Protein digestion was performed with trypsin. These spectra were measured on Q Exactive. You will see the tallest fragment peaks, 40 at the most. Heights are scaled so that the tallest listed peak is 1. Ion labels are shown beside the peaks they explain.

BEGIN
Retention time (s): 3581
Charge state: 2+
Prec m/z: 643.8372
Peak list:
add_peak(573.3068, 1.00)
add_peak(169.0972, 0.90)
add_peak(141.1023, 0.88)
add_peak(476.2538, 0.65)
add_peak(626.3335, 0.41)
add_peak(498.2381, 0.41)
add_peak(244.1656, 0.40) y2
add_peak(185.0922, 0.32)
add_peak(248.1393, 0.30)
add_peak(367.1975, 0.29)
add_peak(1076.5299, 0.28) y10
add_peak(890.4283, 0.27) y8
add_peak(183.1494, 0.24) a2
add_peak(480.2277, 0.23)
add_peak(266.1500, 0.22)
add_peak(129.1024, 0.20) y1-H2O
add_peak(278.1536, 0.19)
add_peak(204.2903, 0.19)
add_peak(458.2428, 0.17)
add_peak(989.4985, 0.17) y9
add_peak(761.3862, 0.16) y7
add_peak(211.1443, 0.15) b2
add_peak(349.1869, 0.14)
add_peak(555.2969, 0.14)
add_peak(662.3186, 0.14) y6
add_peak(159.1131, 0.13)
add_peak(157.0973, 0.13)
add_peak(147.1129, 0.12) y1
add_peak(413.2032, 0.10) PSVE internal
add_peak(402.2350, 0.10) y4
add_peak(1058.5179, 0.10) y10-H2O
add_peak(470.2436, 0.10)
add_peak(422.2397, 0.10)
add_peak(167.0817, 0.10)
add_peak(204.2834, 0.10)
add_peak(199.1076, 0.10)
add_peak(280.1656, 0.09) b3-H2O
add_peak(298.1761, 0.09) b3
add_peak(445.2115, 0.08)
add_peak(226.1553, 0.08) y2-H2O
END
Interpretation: LPSVEVMEGTPK 0.99
Modifications: none; Molecular formula: C56H95N13O19S; Monoisotopic mass: 1285.6588 Da; Explained intensity: 27%; Residues whose order the peaks leave open: L1-P2, M7-E8, G9-T10